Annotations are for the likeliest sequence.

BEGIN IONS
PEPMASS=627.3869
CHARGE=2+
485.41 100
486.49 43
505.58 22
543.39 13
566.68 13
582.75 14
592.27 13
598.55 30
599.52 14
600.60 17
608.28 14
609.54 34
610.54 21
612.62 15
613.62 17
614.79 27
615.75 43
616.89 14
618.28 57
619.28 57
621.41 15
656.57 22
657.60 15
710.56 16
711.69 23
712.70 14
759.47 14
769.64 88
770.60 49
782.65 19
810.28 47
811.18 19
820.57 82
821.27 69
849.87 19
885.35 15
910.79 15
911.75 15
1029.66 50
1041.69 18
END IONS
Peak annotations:
mz,ion
485.41,y4
598.55,y5
711.69,y6
782.65,y7
910.79,y8
505.58,y9(2+)
543.39,b5
656.57,b6
769.64,b7
618.28,p-18(2+)
486.49,y4 13C
599.52,y5 13C
712.70,y6 13C
770.60,b7 13C
Rank 1: MLVQALLPLQK
ID confidence: secure
Mods: none
Chemical formula: C58H104N14O14S
Theoretical neutral mass: 1252.7577 Da
Precursor error: +1.2 ppm
Bond coverage: 6 of 10
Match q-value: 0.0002
From protein: non-specific serine/threonine protein kinase (SELMODRAFT_103506, D8RWQ7)
Residues: 270-280
Protein's organism: Selaginella moellendorffii
Neutral mass: 1252.759 Da
Order not fixed by the main ion series: M1-L2, P8-K11

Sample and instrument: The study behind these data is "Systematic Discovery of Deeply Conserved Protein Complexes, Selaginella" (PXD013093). This sample is of Selaginella moellendorffii origin. Digestion enzyme: trypsin. Instrument of acquisition: Orbitrap Fusion Lumos. Low-resolution MS/MS; allow 0.5 m/z on fragment masses.